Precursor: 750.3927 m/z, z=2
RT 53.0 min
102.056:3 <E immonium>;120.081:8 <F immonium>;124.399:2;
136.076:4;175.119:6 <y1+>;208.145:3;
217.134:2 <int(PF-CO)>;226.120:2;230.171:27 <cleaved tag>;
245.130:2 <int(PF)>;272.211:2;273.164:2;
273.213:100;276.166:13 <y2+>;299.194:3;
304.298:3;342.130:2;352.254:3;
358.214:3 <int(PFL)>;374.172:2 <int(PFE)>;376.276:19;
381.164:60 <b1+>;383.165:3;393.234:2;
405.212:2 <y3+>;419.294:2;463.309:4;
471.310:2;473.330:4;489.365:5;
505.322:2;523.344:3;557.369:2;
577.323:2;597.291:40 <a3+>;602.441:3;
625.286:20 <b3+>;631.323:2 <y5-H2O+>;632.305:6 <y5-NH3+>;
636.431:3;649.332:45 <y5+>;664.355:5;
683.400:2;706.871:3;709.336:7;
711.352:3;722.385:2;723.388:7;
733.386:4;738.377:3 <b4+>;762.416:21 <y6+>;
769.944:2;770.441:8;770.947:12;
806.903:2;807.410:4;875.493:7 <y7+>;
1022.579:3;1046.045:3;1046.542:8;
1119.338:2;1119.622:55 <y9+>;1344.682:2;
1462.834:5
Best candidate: [+229.1629]-C[+47.9847]PFLIPFETR
Assignment confidence: 90%
Close rivals: none
PTMs: a TMT 6/10/11-plex tag on the N-terminus and trioxidation on C1
Elemental formula: C66[13C]4H107N14[15N]O19S
Share of listed intensity explained: 55%
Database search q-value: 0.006
Stretches of unproven order: P2-F3, P6-F7

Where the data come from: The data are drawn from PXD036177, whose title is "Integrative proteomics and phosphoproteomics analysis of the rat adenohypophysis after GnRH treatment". The analysed material came from Rattus norvegicus. Experimental condition: material: adenohypophysis; multiplexed conditions: negative control and GnRH (gonadorelin) treated. The proteins were cleaved with trypsin. The fragmentation method was HCD, and the measurements were made on Q Exactive HF.